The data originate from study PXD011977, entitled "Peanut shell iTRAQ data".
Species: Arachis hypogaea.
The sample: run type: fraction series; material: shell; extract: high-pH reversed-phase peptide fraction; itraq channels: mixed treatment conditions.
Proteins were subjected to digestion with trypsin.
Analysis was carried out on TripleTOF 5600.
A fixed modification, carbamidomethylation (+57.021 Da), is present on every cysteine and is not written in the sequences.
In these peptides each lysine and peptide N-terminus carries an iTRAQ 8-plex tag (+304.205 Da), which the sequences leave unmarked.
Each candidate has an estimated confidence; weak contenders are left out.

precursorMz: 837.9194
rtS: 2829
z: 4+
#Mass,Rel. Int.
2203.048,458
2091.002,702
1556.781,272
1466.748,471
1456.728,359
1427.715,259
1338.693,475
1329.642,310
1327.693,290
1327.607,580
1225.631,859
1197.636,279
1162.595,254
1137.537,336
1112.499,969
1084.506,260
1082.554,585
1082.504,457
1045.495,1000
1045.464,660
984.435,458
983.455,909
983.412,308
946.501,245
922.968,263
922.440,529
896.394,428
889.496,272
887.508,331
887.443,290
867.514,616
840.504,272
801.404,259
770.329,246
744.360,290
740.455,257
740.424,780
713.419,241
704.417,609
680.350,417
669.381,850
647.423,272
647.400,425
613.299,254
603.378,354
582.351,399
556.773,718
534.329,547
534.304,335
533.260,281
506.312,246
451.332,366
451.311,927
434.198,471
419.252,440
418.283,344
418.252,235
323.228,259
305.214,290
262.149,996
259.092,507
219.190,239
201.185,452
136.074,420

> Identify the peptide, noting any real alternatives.
GGLATGQGTDASHVSEAMDLATSFASMK - 0.99

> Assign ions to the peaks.
b2 419.25 | y1 451.31 | y2 582.35 | b4 603.38 | y3 669.38 | b5 704.42 | y4 740.42 | y11-H2O++ 744.36 | y5 887.51 | b7 889.50 | b17++ 922.44 | b8 946.50 | b19++ 1045.50 | b21++ 1137.54 | b10 1162.60 | y26-H2O++ 1456.73 | b14 1556.78 | b20 2203.05